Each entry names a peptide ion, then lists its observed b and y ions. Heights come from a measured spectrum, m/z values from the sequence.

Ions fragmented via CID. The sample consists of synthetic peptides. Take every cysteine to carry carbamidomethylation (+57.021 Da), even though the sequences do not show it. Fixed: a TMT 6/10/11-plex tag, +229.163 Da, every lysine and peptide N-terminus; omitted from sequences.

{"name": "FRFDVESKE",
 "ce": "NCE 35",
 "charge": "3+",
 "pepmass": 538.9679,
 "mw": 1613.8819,
 "ions": [[267.1735, 8, "b(2)++"], [340.7077, 1, "b(3)++"], [377.2386, 3, "b(1)"], [398.2212, 100, "b(4)++"], [410.7343, 1, "y(5)++"], [447.7554, 7, "b(5)++"], [468.2478, 1, "y(6)++"], [505.3183, 9, "y(2)"], [512.2767, 29, "b(6)++"], [555.7927, 6, "b(7)++"], [592.3503, 24, "y(3)"], [619.8326, 2, "y(8)++"], [721.3929, 20, "y(4)"], [734.4216, 2, "b(8)++"], [795.4351, 3, "b(4)"], [820.4614, 40, "y(5)"], [935.4883, 1, "y(6)"]]}

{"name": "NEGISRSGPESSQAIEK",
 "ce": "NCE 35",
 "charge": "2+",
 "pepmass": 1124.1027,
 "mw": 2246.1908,
 "ions": [[344.2131, 6, "b(1)"], [376.2757, 44, "y(1)"], [473.2557, 21, "b(2)"], [505.3183, 33, "y(2)"], [515.7776, 2, "b(8)++"], [530.2772, 12, "b(3)"], [618.4024, 19, "y(3)"], [628.8253, 8, "b(10)++"], [637.8431, 2, "y(10)++"], [643.3613, 17, "b(4)"], [681.3591, 2, "y(11)++"], [689.4395, 29, "y(4)"], [730.3933, 10, "b(5)"], [759.4097, 4, "y(12)++"], [779.8866, 16, "b(13)++"], [802.9257, 7, "y(13)++"], [815.4052, 30, "b(14)++"], [817.4981, 9, "y(5)"], [859.4677, 8, "y(14)++"], [871.9471, 14, "b(15)++"], [886.4944, 28, "b(6)"], [887.9785, 100, "y(15)++"], [904.5301, 22, "y(6)"], [936.4684, 58, "b(16)++"], [952.4998, 16, "y(16)++"], [973.5264, 22, "b(7)"], [991.5621, 96, "y(7)"], [1030.5479, 20, "b(8)"], [1127.6007, 2, "b(9)"], [1217.6575, 19, "y(9)"], [1256.6432, 95, "b(10)"], [1274.6790, 31, "y(10)"], [1343.6753, 21, "b(11)"], [1361.7109, 42, "y(11)"], [1430.7073, 6, "b(12)"], [1517.8121, 7, "y(12)"], [1558.7659, 15, "b(13)"], [1604.8441, 16, "y(13)"], [1629.8030, 20, "b(14)"], [1742.8871, 32, "b(15)"], [1774.9497, 19, "y(15)"], [1871.9297, 57, "b(16)"], [1903.9923, 3, "y(16)"]]}

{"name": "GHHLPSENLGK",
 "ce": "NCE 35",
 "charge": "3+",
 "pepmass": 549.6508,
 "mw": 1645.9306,
 "ions": [[273.6943, 3, "y(3)++"], [281.1584, 23, "b(3)++"], [330.7157, 2, "y(4)++"], [337.7004, 26, "b(4)++"], [376.2757, 9, "y(1)"], [386.2268, 2, "b(5)++"], [395.2370, 1, "y(5)++"], [424.2506, 16, "b(2)"], [429.7428, 3, "b(6)++"], [433.2972, 48, "y(2)"], [487.2794, 97, "y(7)++"], [494.2641, 13, "b(7)++"], [561.3095, 22, "b(3)"], [607.8276, 29, "b(9)++"], [612.3509, 4, "y(9)++"], [636.3383, 5, "b(10)++"], [660.4242, 15, "y(4)"], [674.3936, 100, "b(4)"], [680.8804, 3, "y(10)++"], [771.4464, 1, "b(5)"], [789.4668, 4, "y(5)"], [876.4988, 3, "y(6)"], [973.5516, 24, "y(7)"]]}

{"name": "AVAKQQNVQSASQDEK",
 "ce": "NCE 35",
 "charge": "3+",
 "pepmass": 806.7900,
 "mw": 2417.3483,
 "ions": [[301.2073, 8, "b(1)"], [376.2757, 21, "y(1)"], [400.2757, 9, "b(2)"], [414.7890, 6, "b(4)++"], [453.7401, 1, "y(6)++"], [471.3128, 5, "b(3)"], [478.8183, 11, "b(5)++"], [505.3183, 60, "y(2)"], [542.8476, 28, "b(6)++"], [599.8691, 50, "b(7)++"], [610.8196, 3, "y(9)++"], [620.3453, 23, "y(3)"], [649.4033, 73, "b(8)++"], [667.8411, 1, "y(10)++"], [713.4326, 100, "b(9)++"], [731.8704, 6, "y(11)++"], [748.4039, 31, "y(4)"], [756.9485, 43, "b(10)++"], [792.4671, 38, "b(11)++"], [795.8997, 7, "y(12)++"], [828.5707, 4, "b(4)"], [835.4359, 51, "y(5)"], [835.9832, 23, "b(12)++"], [900.0125, 17, "b(13)++"], [906.4730, 24, "y(6)"], [956.6293, 13, "b(5)"], [957.5259, 100, "b(14)++"], [974.5286, 10, "y(13)++"], [993.5050, 42, "y(7)"], [1010.0472, 24, "y(14)++"], [1022.0472, 32, "b(15)++"], [1059.5814, 28, "y(15)++"], [1084.6879, 6, "b(6)"], [1121.5636, 34, "y(8)"], [1198.7308, 6, "b(7)"], [1220.6320, 11, "y(9)"], [1297.7992, 7, "b(8)"], [1334.6749, 6, "y(10)"], [1425.8578, 3, "b(9)"], [1462.7335, 2, "y(11)"], [1583.9270, 1, "b(11)"], [1590.7921, 1, "y(12)"], [1670.9590, 1, "b(12)"]]}

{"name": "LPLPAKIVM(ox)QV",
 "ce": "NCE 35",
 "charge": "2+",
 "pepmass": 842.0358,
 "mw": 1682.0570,
 "ions": [[343.2543, 77, "b(1)"], [393.1802, 3, "y(3)"], [440.3070, 8, "b(2)"], [492.2487, 8, "y(4)"], [539.8730, 10, "b(6)++"], [553.3911, 28, "b(3)"], [565.8439, 28, "y(8)++"], [596.4151, 38, "b(7)++"], [605.3327, 5, "y(5)"], [622.3859, 5, "y(9)++"], [645.9493, 59, "b(8)++"], [650.4438, 5, "b(4)"], [670.9123, 23, "y(10)++"], [719.4670, 33, "b(9)++"], [721.4810, 8, "b(5)"], [783.4963, 62, "b(10)++"], [962.5906, 8, "y(6)"], [1033.6277, 3, "y(7)"], [1130.6805, 38, "y(8)"], [1191.8229, 5, "b(7)"], [1243.7645, 5, "y(9)"], [1290.8914, 8, "b(8)"], [1340.8173, 100, "y(10)"]]}

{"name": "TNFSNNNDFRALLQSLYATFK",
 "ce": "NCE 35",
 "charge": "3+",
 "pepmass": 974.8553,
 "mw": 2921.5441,
 "ions": [[331.2179, 2, "b(1)"], [376.2757, 9, "y(1)"], [445.2608, 2, "b(2)"], [523.3442, 6, "y(2)"], [592.3292, 3, "b(3)"], [624.3918, 10, "y(3)"], [679.3613, 3, "b(4)"], [695.4290, 13, "y(4)"], [720.3469, 4, "b(10)++"], [755.8655, 2, "b(11)++"], [793.4042, 2, "b(5)"], [812.4075, 6, "b(12)++"], [820.4903, 4, "y(12)++"], [858.4922, 17, "y(5)"], [868.9495, 8, "b(13)++"], [894.0245, 100, "y(13)++"], [907.4471, 3, "b(6)"], [932.9788, 13, "b(14)++"], [951.5380, 2, "y(14)++"], [976.4948, 2, "b(15)++"], [1008.5594, 2, "y(15)++"], [1021.4901, 3, "b(7)"], [1033.0369, 13, "b(16)++"], [1058.6084, 7, "y(7)"], [1065.5809, 3, "y(16)++"], [1114.5685, 16, "b(17)++"], [1122.6023, 3, "y(17)++"], [1136.5170, 65, "b(8)"], [1150.0870, 13, "b(18)++"], [1166.1184, 8, "y(18)++"], [1186.6670, 6, "y(8)"], [1200.6110, 10, "b(19)++"], [1239.6526, 6, "y(19)++"], [1274.1451, 3, "b(20)++"], [1283.5854, 4, "b(9)"], [1296.6741, 9, "y(20)++"], [1299.7510, 4, "y(9)"], [1412.8351, 2, "y(10)"], [1483.8722, 2, "y(11)"]]}

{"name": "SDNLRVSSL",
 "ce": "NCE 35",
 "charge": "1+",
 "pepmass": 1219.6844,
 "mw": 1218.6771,
 "ions": [[432.2292, 5, "b(2)"], [546.2721, 4, "b(3)"], [561.3355, 3, "y(5)"], [659.3562, 5, "b(4)"], [674.4196, 5, "y(6)"], [788.4625, 100, "y(7)"], [815.4573, 14, "b(5)"], [903.4894, 6, "y(8)"], [914.5257, 3, "b(6)"], [1001.5577, 3, "b(7)"], [1088.5897, 12, "b(8)"]]}

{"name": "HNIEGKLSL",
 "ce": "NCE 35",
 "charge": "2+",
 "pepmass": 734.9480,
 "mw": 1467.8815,
 "ions": [[367.2291, 27, "b(1)"], [481.2720, 30, "b(2)"], [569.3427, 48, "b(6)++"], [594.3561, 28, "b(3)"], [625.8847, 100, "b(7)++"], [669.4007, 73, "b(8)++"], [689.4759, 7, "y(4)"], [723.3987, 41, "b(4)"], [746.4974, 58, "y(5)"], [780.4202, 4, "b(5)"], [875.5400, 46, "y(6)"], [988.6240, 29, "y(7)"], [1102.6670, 68, "y(8)"]]}

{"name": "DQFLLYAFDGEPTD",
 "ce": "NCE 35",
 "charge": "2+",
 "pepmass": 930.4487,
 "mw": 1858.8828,
 "ions": [[332.1452, 51, "y(3)"], [345.1971, 14, "b(1)"], [461.1878, 7, "y(4)"], [473.2557, 7, "b(2)"], [518.2093, 5, "y(5)"], [620.3242, 14, "b(3)"], [633.2362, 40, "y(6)"], [733.4082, 23, "b(4)"], [780.3046, 88, "y(7)"], [846.4922, 67, "b(5)"], [851.3417, 95, "y(8)"], [1009.5556, 88, "b(6)"], [1014.4051, 49, "y(9)"], [1080.5928, 77, "b(7)"], [1127.4891, 16, "y(10)"], [1227.6611, 72, "b(8)"], [1342.6881, 9, "b(9)"], [1387.6416, 5, "y(12)"], [1399.7096, 9, "b(10)"], [1515.7002, 5, "y(13)"], [1528.7521, 100, "b(11)"]]}

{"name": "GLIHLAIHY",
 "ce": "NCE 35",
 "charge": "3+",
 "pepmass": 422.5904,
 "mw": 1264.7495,
 "ions": [[182.0812, 11, "y(1)"], [287.1917, 3, "b(1)"], [308.6763, 3, "y(5)++"], [319.1401, 12, "y(2)"], [325.7130, 100, "b(4)++"], [377.2057, 29, "y(6)++"], [382.2550, 63, "b(5)++"], [400.2757, 9, "b(2)"], [432.2242, 3, "y(3)"], [474.3156, 55, "b(7)++"], [503.2613, 22, "y(4)"], [513.3598, 55, "b(3)"], [542.8451, 56, "b(8)++"], [616.3453, 35, "y(5)"], [650.4187, 6, "b(4)"], [753.4042, 2, "y(6)"], [834.5399, 2, "b(6)"], [947.6240, 8, "b(7)"]]}

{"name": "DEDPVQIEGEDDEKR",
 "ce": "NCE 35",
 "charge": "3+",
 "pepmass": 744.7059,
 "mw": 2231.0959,
 "ions": [[266.6920, 16, "y(2)++"], [331.2133, 21, "y(3)++"], [345.1971, 7, "b(1)"], [388.7268, 24, "y(4)++"], [446.2403, 13, "y(5)++"], [474.2397, 9, "b(2)"], [532.3768, 4, "y(2)"], [539.2723, 41, "y(7)++"], [589.2667, 99, "b(3)"], [603.7936, 3, "y(8)++"], [660.3356, 6, "y(9)++"], [661.4194, 6, "y(3)"], [686.3195, 7, "b(4)"], [724.3649, 27, "y(10)++"], [773.8992, 2, "y(11)++"], [776.4464, 6, "y(4)"], [785.3879, 10, "b(5)"], [822.4255, 100, "y(12)++"], [879.9390, 6, "y(13)++"], [891.4733, 3, "y(5)"], [913.4465, 12, "b(6)"], [944.4603, 9, "y(14)++"], [1020.5159, 2, "y(6)"], [1026.5305, 4, "b(7)"], [1029.4994, 12, "b(14)++"], [1077.5374, 7, "y(7)"], [1155.5731, 10, "b(8)"], [1206.5800, 3, "y(8)"], [1319.6641, 3, "y(9)"], [1341.6372, 3, "b(10)"], [1456.6641, 8, "b(11)"], [1571.6910, 7, "b(12)"], [1700.7336, 3, "b(13)"]]}

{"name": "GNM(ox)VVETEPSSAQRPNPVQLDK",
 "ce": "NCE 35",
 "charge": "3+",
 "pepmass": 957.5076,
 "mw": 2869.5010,
 "ions": [[376.2757, 44, "y(1)"], [866.4303, 11, "b(14)++"], [875.4494, 11, "b(6)"], [883.4915, 67, "y(14)++"], [998.5367, 22, "y(16)++"], [1063.0580, 22, "y(17)++"], [1105.5397, 22, "b(8)"], [1112.5922, 22, "y(18)++"], [1139.6622, 22, "y(8)"], [1248.1235, 100, "b(21)++"]]}